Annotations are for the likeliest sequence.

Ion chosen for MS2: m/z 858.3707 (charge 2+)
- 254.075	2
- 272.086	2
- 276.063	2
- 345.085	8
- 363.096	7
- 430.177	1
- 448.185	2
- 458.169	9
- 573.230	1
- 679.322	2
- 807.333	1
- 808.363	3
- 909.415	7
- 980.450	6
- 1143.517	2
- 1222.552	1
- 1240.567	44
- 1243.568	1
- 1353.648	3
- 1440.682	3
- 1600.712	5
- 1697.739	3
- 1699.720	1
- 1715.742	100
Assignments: b2 276.063; b3-H2O 345.085; b3 363.096; b4-H2O 458.169; b5 573.230; y5 679.322; b7 807.333; y6 808.363; y7 909.415; y8 980.450; y9 1143.517; y10-H2O 1222.552; y10 1240.567; y11 1353.648; y12 1440.682; y13 1600.712; precursor 1715.742
Best match: DC(+57.02)SLPYATESKEC(+57.02)R
Conf.: near certain, 99%
Modifications: carbamidomethylation on C2 and carbamidomethylation on C13; Calculated monoisotopic mass: 1714.7291 Da; Neutral mass: 1714.727 Da

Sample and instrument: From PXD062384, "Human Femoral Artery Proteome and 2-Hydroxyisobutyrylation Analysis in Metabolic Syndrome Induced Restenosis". Sample origin: Homo sapiens. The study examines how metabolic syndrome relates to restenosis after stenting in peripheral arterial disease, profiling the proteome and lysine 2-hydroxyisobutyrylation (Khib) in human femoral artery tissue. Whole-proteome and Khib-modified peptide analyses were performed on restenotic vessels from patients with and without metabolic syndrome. Enzymatic digestion was performed using trypsin. MS instrument: timsTOF Pro. Multiply charged fragments may be listed at their singly charged m/z, since the data were charge-deconvoluted.